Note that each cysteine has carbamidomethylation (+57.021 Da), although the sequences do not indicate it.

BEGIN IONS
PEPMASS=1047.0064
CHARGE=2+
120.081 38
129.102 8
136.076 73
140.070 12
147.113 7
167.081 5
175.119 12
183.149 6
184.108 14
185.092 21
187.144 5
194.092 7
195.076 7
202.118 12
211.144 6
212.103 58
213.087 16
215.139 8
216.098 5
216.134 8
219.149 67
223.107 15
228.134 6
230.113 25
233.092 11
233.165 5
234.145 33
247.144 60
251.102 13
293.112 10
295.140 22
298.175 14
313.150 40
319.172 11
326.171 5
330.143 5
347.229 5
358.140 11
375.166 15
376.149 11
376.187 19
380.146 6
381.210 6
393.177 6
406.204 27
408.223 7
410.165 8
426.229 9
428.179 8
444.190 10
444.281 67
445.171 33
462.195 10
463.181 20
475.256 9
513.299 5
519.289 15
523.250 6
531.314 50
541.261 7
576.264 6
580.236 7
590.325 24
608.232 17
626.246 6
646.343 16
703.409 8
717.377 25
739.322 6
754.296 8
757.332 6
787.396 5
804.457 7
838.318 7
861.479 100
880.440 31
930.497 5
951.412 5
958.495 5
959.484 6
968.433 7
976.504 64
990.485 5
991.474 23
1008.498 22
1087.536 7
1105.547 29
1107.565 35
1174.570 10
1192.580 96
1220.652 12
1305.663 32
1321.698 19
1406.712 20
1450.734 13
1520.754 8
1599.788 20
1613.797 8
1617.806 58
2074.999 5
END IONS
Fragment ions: 147.113 y(1) +K; 234.145 y(2) +S; 347.229 y(3) +L; 444.281 y(4) +P; 531.314 y(5) +S; 646.343 y(6) +D; 717.377 y(7) +A; 880.440 y(8) +Y; 1008.498 y(9) +Q; 1107.565 y(10) +V; 1220.652 y(11) +L; 1321.698 y(12) +T; 1450.734 y(13) +E; 1613.797 y(14) +Y; 230.113 b(2) +QT; 393.177 b(3) +Y; 129.102 y(1)-H2O; 216.134 y(2)-H2O; 513.299 y(5)-H2O; 990.485 y(9)-H2O; 991.474 y(9)-NH3; 212.103 b(2)-H2O; 213.087 b(2)-NH3; 375.166 b(3)-H2O; 376.149 b(3)-NH3; 462.195 b(4)-H2O; 463.181 b(4)-NH3; 626.246 b(5)-NH3; 754.296 b(6)-H2O; 968.433 b(8)-H2O; 202.118 a(2); 298.175 int(SPL); 380.146 int(SYE); 136.076 imm Y
Putative peptide: QTYSYETLVQYADSPLSK
Estimated confidence: 99%
Other candidates: none in contention
PTMs: none; Monoisotopic mass: 2092.0001 Da; Observed mass: 2091.998 Da; Order not shown by the fragments: Q1-T2

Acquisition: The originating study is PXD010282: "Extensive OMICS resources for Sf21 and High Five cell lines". The study's record names Spodoptera frugiperda and Trichoplusia ni. The sample: strain: Sf21; material: cells; extract: tryptic peptides, high pH reversed-phase prefractionated; method: MaxQuant Andromeda peak list, HCD FTMS. The proteins had been digested by trypsin. Note that fragments of known charge are reported as if singly charged.